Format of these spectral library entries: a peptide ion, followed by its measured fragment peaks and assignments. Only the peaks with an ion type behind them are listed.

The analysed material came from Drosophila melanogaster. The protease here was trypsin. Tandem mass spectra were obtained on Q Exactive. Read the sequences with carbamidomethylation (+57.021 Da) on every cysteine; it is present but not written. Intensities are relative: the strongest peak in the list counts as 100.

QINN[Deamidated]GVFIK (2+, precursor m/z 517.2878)
72.081	18	immonium V
84.045	22	immonium Q-NH3
84.081	40	immonium K-NH3
86.097	100	immonium L/I
87.056	35	immonium N
101.071	19	a1
120.081	43	immonium F
129.102	67	y1-H2O
130.086	43	y1-NH3
147.113	91	y1
214.155	95	a2
224.139	22	b2-H2O
225.123	26	b2-NH3
242.150	14	b2
260.196	42	y2
304.164	11	int(GVF)
338.181	12	b3-H2O
339.166	14	b3-NH3
407.265	56	y3
453.210	25	b4-H2O
506.333	12	y4
508.282	75	p-H2O++
563.355	68	y5
609.300	24	b6-H2O
678.381	65	y6
756.366	33	b7-H2O
775.399	17	y7-NH3
792.425	72	y7
Posterior probability: 99%